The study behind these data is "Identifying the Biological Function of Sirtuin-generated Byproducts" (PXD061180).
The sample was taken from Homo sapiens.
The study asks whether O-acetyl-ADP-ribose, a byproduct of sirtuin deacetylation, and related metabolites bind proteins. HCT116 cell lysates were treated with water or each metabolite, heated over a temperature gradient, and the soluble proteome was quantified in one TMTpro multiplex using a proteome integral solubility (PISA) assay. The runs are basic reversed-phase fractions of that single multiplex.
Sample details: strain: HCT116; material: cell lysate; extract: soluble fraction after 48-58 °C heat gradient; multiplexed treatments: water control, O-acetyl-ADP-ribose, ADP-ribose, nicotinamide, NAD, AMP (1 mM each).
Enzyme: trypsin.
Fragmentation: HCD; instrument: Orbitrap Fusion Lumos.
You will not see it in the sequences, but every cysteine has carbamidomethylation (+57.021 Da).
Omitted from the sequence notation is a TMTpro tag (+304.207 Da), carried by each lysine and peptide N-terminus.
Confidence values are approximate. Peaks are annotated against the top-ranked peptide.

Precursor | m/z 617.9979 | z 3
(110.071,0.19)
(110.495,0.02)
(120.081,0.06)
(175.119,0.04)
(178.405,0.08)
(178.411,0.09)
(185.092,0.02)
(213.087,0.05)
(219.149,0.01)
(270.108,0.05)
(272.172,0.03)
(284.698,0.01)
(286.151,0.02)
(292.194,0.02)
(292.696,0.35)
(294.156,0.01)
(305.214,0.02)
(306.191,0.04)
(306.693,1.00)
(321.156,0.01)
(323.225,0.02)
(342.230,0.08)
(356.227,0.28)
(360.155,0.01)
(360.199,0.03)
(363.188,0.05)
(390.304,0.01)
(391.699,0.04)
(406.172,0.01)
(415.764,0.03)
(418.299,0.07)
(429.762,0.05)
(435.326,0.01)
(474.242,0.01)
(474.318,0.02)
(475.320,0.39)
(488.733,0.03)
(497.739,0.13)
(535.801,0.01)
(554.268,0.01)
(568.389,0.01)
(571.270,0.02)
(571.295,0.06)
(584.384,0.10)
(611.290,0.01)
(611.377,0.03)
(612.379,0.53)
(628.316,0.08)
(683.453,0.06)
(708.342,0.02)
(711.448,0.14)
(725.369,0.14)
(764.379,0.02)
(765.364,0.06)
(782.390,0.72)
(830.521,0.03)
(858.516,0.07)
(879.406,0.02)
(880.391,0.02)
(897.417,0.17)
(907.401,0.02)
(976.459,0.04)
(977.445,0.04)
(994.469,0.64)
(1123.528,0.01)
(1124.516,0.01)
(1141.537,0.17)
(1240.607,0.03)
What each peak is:
mz,ion
306.69,b3²⁺
782.39,y8
994.47,y10
612.38,b3
475.32,b2
356.23,b4²⁺
110.07,imm(H)
897.42,y9
1141.54,y11
725.37,y7
711.45,b4
497.74,y10²⁺
584.38,a3
628.32,y6
858.52,b5
418.30,b1
571.30,y5
683.45,a4
120.08,imm(F)
765.36,y8-NH3
213.09,PD internal
363.19,y7²⁺
429.76,b5²⁺
270.11,PDG internal
977.45,y10-NH3
976.46,y10-H2O
391.70,y8²⁺
175.12,y1
488.73,y10-H2O²⁺
830.52,a5
1240.61,y12
360.20,y3
185.09,PD-CO internal
708.34,y7-NH3
879.41,y9-H2O
571.27,y11²⁺
286.15,y5²⁺
305.21,whole tag
880.39,y9-NH3
1124.52,y11-NH3
390.30,a1
1123.53,y11-H2O
554.27,y5-NH3
360.16,FPD internal
474.24,y4
611.29,y6-NH3
535.80,b7²⁺
294.16,GHV internal
Best match: LGHVFPDGPGPNGQR
Probability: 99%
Mods: only the fixed ones
Theoretical neutral mass: 1850.9712 Da
Share of listed intensity explained: 86%
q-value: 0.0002
From protein: Methionine-R-sulfoxide reductase B2, mitochondrial (MSRB2, Q9Y3D2)
Organism: Homo sapiens
Order not fixed by the main ion series: G13-Q14